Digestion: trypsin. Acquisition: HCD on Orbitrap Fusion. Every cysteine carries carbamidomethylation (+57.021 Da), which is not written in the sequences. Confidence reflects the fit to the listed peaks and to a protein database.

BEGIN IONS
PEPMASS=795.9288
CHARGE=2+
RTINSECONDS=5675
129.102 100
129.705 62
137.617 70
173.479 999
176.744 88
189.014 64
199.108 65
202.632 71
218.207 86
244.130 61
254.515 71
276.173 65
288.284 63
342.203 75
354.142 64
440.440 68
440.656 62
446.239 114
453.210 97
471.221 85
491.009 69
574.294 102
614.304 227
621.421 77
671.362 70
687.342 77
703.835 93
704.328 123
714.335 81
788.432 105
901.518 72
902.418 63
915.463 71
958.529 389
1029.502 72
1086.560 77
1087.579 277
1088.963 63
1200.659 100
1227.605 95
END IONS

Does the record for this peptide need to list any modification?
No, nothing to report.

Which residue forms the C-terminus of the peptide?
Lysine, i.e. K.

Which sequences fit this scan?
#1 GVSFLEGLTLQGQNK - 0.99

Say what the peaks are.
{"y4": 446.239, "y5 +Q": 574.294, "y7 +TL": 788.432, "y8 +L": 901.518, "y9 +G": 958.529, "y10 +E": 1087.579, "y11 +L": 1200.659, "b3 +GVS": 244.130, "a2": 129.102}